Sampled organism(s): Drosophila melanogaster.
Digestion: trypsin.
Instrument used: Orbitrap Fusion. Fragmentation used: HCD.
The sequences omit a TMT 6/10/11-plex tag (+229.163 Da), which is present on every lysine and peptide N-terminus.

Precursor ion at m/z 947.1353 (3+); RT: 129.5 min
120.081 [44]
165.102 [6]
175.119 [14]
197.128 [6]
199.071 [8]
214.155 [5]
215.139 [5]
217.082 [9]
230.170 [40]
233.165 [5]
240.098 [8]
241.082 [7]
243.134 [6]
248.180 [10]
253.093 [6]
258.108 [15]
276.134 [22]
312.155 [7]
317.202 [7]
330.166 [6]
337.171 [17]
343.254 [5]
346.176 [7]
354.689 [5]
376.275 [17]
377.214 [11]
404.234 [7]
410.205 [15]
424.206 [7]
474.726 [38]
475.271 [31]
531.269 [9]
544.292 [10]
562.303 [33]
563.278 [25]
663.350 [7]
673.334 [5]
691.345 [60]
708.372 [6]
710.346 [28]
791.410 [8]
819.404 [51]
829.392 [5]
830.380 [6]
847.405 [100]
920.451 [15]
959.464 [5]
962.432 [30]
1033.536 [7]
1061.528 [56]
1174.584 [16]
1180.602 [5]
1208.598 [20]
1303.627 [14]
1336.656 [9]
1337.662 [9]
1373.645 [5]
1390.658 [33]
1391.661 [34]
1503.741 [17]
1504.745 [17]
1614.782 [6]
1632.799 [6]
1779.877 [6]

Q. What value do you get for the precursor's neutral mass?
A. By the relation M = (m/z − 1.00728) × 3, M is 2838.384 Da.

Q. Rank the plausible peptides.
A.
1. SSASEQELFQLSEIVDHFGETTR (99%)

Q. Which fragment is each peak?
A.
175.119: y1
377.214: y3
563.278: y5
710.346: y6
847.405: y7
424.206: y7^2+
962.432: y8
1174.584: y10
1303.627: y11
1390.658: y12
1503.741: y13
317.202: b1
404.234: b2
475.271: b3
562.303: b4
691.345: b5
819.404: b6
1061.528: b8
1208.598: b9
1336.656: b10
829.392: y7-H2O
830.380: y7-NH3
1614.782: y14-NH3
544.292: b4-H2O
673.334: b5-H2O
663.350: a5
791.410: a6
1033.536: a8
1180.602: a9
199.071: internal SE-H2O
215.139: internal EL-CO
217.082: internal SE
240.098: internal EQ-H2O
243.134: internal EL
253.093: internal DH
258.108: internal EQ
276.134: internal FQ
312.155: internal LSE-H2O
330.166: internal LSE
120.081: imm F
230.170: tag ion
1337.662: b10 13C
1391.661: y12 13C
1504.745: y13 13C

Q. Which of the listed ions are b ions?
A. b1, b2, b3, b4, b5, b6, b8, b9 and b10.

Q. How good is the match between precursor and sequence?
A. With a calculated m/z of 947.1364, the error comes to -1.2 ppm.